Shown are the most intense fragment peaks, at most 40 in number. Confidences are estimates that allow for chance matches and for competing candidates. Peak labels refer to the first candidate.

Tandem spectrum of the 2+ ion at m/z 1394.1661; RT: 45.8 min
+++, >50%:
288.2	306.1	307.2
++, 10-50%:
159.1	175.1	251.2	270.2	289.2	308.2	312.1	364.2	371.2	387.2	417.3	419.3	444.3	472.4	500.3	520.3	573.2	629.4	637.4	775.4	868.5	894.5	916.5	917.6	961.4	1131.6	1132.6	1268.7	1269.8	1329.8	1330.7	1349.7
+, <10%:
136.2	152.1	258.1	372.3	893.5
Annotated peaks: 775.4 [y6], 961.4 [y8 +AD], 1131.6 [y10 +GL], 1268.7 [y11 +H], 419.3 [b4], 1349.7 [b14], 629.4 [y5-NH3], 500.3 [b5-H2O], 175.1 [y1 or b2], 270.2 [b3-H2O or y2-H2O], 288.2 [y2 or b3], 1132.6 [y10+i], 1269.8 [y11+i]
Best hit: SSIMVGEVDATTASGIHGLADENEDIR, probability 90%
Modified residues: none; Chemical formula: C114H187N33O46S; Theoretical neutral mass: 2786.3029 Da; Bonds covered: 6 of 26; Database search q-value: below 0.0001; Source protein: ADP-ribose pyrophosphatase (nudF, P83843); Taxon: Escherichia coli; Measured neutral mass: 2786.318 Da; Residues the ladder does not order: S1-M4, V5-S14, G15-I16, G18-L19, A20-D21, E22-R27

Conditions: Sample origin: Escherichia coli. Recorded for this sample: material: cell pellet; medium: Mueller-Hinton II broth; time: overnight culture. Cleavage enzyme: trypsin. Fragmentation by HCD; spectra measured on Orbitrap Fusion Lumos. Fragment m/z values are accurate only to about 0.5.